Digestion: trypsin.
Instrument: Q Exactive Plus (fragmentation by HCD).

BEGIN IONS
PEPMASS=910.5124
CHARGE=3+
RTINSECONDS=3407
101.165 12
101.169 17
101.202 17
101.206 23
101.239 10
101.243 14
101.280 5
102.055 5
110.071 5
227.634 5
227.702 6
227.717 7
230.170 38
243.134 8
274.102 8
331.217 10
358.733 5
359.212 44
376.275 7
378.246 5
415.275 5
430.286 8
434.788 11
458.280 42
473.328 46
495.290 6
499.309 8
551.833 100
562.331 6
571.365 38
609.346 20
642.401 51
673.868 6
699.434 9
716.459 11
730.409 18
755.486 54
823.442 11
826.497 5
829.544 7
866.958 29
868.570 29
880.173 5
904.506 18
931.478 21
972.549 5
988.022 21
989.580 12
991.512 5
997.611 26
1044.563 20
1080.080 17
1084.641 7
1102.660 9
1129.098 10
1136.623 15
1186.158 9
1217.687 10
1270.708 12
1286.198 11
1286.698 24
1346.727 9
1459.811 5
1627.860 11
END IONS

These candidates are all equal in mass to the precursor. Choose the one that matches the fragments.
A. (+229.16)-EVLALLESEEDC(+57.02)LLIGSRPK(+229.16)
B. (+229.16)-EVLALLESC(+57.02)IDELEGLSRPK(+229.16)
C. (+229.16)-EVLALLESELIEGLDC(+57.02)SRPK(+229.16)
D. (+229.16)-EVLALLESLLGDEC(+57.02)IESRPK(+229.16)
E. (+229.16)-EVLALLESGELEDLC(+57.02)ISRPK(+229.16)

Option E, (+229.16)-EVLALLESGELEDLC(+57.02)ISRPK(+229.16). Matching the b and y ions to the spectrum gives 21 for A, 23 for B, 22 for C, 21 for D and 35 for E.

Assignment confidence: very strong
Assignments: y1 = 376.28 | y2 = 473.33 | y4 = 716.46 | y4++ = 358.73 | y5 = 829.54 | y5++ = 415.28 | y6 = 989.58 | y6++ = 495.29 | y7 = 1102.66 | y7++ = 551.83 | y8 = 1217.69 | y8++ = 609.35 | y9 = 1346.73 | y9++ = 673.87 | y10 = 1459.81 | y10++ = 730.41 | y12++ = 823.44 | y13++ = 866.96 | y14++ = 931.48 | y15++ = 988.02 | y16++ = 1044.56 | y17++ = 1080.08 | y18++ = 1136.62 | y19++ = 1186.16 | b1 = 359.21 | b2 = 458.28 | b3 = 571.37 | b4 = 642.40 | b5 = 755.49 | b6 = 868.57 | b7 = 997.61 | b8 = 1084.64 | b10 = 1270.71 | b13 = 1627.86 | b18++ = 1129.10 | y4-NH3 = 699.43 | y6-NH3 = 972.55 | a1 = 331.22 | a2 = 430.29 | precursor-H2O+++ = 904.51 | int LE = 243.13 | int ESG = 274.10 | E immonium = 102.06 | cleaved tag = 230.17